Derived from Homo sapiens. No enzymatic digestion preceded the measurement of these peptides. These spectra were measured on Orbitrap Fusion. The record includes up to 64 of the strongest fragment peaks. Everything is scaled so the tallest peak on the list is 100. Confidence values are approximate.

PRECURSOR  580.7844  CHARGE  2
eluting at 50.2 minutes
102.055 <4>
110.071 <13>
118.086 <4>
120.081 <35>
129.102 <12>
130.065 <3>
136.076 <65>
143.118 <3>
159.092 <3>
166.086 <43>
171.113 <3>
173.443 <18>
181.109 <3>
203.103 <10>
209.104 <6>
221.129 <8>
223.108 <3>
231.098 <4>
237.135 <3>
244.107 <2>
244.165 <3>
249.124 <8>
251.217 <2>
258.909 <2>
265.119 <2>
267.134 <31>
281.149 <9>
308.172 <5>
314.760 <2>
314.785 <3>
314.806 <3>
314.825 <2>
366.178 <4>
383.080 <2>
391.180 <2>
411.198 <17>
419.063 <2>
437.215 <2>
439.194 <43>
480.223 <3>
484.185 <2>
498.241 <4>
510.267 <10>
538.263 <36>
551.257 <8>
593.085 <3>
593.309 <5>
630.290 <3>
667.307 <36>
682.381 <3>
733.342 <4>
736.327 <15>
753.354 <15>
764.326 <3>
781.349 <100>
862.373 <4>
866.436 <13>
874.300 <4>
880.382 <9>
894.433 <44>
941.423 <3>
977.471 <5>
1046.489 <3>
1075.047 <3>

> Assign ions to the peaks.
781.349: b7
894.433: b8
166.086: y1
439.194: b4
667.307: b6
538.263: b5
120.081: F immonium
267.134: y2
411.198: a4
753.354: a7
866.436: a8
110.071: H immonium
510.267: a5
203.103: a2
249.124: y2-H2O
209.104: int. AH
308.172: int. AHV
977.471: b9-H2O
231.098: b2
498.241: b9²⁺
102.055: E immonium
366.178: int. HVE
480.223: int. HVEN
764.326: b7-NH3
181.109: int. AH-CO
237.135: int. HV
437.215: int. EAHV
391.180: b7²⁺

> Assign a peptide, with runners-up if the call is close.
TEAHVENITF, 99%

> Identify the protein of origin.
Protein HEG homolog 1 (HEG1, Q9ULI3), residues 117 to 126.

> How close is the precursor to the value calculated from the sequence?
That is an error of +2.8 ppm, since the calculated m/z is 580.7828.

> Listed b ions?
b2, b4, b5, b6, b7, b8 and b9.

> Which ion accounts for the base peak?
That peak, m/z 781.349, is b7: the first 7 residues (TEAHVEN), charge 1+.